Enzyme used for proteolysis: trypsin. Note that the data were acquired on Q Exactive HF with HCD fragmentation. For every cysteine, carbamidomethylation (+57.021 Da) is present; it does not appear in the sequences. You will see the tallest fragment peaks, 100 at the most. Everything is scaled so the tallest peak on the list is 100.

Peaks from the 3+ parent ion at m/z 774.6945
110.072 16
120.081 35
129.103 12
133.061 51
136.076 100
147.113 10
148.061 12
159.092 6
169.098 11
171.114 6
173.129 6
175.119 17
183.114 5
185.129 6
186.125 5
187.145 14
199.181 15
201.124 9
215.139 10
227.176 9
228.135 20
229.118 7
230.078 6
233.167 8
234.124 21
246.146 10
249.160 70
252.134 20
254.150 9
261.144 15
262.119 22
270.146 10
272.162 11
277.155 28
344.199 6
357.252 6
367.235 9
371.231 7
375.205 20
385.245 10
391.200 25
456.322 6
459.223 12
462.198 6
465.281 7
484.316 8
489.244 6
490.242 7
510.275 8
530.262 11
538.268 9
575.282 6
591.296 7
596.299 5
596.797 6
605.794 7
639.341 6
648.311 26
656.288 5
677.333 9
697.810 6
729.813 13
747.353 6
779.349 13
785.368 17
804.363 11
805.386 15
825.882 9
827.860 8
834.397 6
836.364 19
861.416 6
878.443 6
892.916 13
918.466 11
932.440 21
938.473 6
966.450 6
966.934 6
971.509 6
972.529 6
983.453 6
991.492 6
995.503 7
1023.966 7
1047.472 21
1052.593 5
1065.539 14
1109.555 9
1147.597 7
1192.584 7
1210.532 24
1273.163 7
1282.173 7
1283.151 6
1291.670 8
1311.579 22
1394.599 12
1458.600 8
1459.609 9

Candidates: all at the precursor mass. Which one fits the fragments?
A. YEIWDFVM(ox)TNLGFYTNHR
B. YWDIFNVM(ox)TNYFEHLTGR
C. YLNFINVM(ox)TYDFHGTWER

Choice C, YLNFINVM(ox)TYDFHGTWER.

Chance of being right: 0.99
Annotation: {"110.072": "immonium H", "120.081": "immonium F", "136.076": "immonium Y", "159.092": "immonium W", "175.119": "y1", "228.135": "LN internal", "234.124": "NF-CO internal", "249.160": "a2", "262.119": "NF internal", "277.155": "b2", "375.205": "LNF internal", "391.200": "b3", "489.244": "NFIN internal", "490.242": "y3", "510.275": "a4", "538.268": "b4", "591.296": "y4", "648.311": "y5", "656.288": "y10++", "697.810": "y11-CH4SO++", "729.813": "y11++", "779.349": "y12++", "785.368": "y6", "804.363": "y13-CH4SO++", "827.860": "y13-NH3++", "836.364": "y13++", "892.916": "y14++", "932.440": "y7", "966.450": "y15++", "1047.472": "y8", "1210.532": "y9", "1311.579": "y10", "1458.600": "y11", "1459.609": "y11 M+1"}